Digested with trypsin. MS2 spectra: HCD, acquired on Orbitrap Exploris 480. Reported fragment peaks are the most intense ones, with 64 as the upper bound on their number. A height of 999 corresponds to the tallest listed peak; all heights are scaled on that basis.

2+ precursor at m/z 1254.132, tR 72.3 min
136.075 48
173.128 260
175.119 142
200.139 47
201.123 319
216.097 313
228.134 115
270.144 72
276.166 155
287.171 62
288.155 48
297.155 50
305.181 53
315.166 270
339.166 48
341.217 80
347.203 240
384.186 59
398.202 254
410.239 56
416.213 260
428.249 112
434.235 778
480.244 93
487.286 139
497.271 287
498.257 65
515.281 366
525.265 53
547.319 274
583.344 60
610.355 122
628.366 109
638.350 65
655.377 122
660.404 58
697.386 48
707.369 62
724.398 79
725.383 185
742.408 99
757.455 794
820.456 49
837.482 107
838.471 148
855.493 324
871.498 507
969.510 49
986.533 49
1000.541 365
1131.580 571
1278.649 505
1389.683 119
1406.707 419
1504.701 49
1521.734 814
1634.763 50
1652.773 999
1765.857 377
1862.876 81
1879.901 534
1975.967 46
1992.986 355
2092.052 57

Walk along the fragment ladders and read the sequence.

Charge 2+ and m/z 1254.132 put the neutral mass of the precursor at 2506.249 Da.

y fragments, read from the C-terminus, starting with one water and one proton (19.018):
y1 175.119: +156.101 = R
y2 276.166: +101.047 = T
y3 347.203: +71.037 = A
y4 434.235: +87.032 = S
y5 547.319: +113.084 = L/I
y6 660.404: +113.085 = L/I
y7 757.455: +97.051 = P
y8 871.498: +114.043 = N
y9 1000.541: +129.043 = E
y10 1131.580: +131.039 = M
y11 1278.649: +147.069 = F
y12 1406.707: +128.058 = Q
y13 1521.734: +115.027 = D
y14 1652.773: +131.039 = M
y15 1765.857: +113.084 = L/I
y16 1879.901: +114.044 = N
y17 1992.986: +113.085 = L/I
y18 2092.052: +99.066 = V
Delta mass, final y ion to intact peptide (MH+): 415.20 = a gap, left open

b series read N-terminus first; origin at a proton (1.007):
b2 201.123: +200.116 = tentatively L/I + S, or T + V, order unknown
b3 288.155: +87.032 = S
b4 416.213: +128.058 = Q
b5 515.281: +99.068 = V
b6 628.366: +113.085 = L/I
b7 742.408: +114.042 = N
b8 855.493: +113.085 = L/I
b9 986.533: +131.040 = M

What the steps support is [200.116 Da]SQVLNLMDQFMENPLLSATR; they leave the rest open. Read L as L or I.

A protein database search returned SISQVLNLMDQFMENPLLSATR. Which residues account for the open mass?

200.116 Da is SI, whose residues add up to 200.116.
The peptide's calculated mass is 2506.256 Da.

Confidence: 99%
Fragment ions: 1652.773 (y14), 1521.734 (y13), 757.455 (y7), 434.235 (y4), 1131.580 (y10), 1879.901 (y16), 871.498 (y8), 1278.649 (y11), 1406.707 (y12), 1765.857 (y15), 515.281 (b5), 1000.541 (y9), 1992.986 (y17), 855.493 (b8), 201.123 (b2), 216.097 (int(SQ)), 497.271 (b5-H2O), 547.319 (y5), 315.166 (int(SQV)), 173.128 (a2), 416.213 (b4), 398.202 (b4-H2O), 347.203 (y3), 725.383 (b7-NH3), 276.166 (y2), 838.471 (b8-NH3), 175.119 (y1), 487.286 (a5), 610.355 (b6-H2O), 1389.683 (y12-NH3), 228.134 (int(QV)), 428.249 (int(ISQV)), 628.366 (b6), 837.482 (b8-H2O), 742.408 (b7), 1862.876 (y16-NH3), 341.217 (int(QVL)), 724.398 (b7-H2O), 270.144 (b3-H2O), 498.257 (b5-NH3), 583.344 (int(PLLSAT)), 660.404 (y6), 2092.052 (y18), 1634.763 (y14-H2O), 297.155 (int(SQV-H2O)), 969.510 (b9-NH3), 986.533 (b9), 1504.701 (y13-NH3), 288.155 (b3), 200.139 (int(QV-CO)), 1975.967 (y17-NH3)